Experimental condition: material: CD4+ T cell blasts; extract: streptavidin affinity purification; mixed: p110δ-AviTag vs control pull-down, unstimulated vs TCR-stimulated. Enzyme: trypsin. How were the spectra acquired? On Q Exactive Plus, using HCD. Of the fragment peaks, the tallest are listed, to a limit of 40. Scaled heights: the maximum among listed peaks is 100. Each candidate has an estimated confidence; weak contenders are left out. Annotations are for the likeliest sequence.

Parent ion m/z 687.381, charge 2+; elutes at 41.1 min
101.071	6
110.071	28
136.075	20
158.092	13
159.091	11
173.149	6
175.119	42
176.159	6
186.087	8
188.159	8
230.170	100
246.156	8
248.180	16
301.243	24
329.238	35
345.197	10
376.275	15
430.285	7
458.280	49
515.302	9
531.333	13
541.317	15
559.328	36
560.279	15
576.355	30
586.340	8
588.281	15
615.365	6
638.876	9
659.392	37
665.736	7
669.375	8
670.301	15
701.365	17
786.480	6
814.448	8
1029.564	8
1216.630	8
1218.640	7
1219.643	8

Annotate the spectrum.
101.071: imm. Q
158.092: y1-17
175.119: y1
230.170: whole tag
345.197: b1
588.281: b3
701.365: b4
786.480: y7
814.448: b5
1029.564: y9

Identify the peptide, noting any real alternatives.
[TMT6plex]-DNELIGQTVR
P(correct): 99%

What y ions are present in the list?
y1, y7 and y9.

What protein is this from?
Transcription elongation factor SPT5 (Supt5h, O55201), residues 696 to 705.

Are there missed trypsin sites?
Count: 0.